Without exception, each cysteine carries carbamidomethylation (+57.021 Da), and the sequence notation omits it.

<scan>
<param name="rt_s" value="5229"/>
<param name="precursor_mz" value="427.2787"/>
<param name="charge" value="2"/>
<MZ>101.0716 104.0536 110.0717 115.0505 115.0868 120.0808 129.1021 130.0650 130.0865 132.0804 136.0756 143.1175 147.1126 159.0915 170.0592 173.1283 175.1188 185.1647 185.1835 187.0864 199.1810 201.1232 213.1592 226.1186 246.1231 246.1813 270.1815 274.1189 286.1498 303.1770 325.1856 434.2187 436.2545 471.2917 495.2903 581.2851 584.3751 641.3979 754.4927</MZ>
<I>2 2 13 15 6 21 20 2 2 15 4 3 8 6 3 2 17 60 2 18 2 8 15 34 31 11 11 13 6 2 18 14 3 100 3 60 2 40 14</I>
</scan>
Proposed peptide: VLGIPQVK
Conf.: 99%
Could also be: n/a
PTMs: none | Formula: C40H72N10O10 | Explained intensity: 53%
Interpreted peaks:
y1 147.11
y2 246.18
y4 471.29
y5 584.38
y6 641.40
b2 213.16
b3 270.18
y1-H2O 129.10
y1-NH3 130.09
a2 185.16
internal PQ 226.12
internal PQV 325.19
immonium Q 101.07

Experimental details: enzyme=trypsin. MS used: Q Exactive.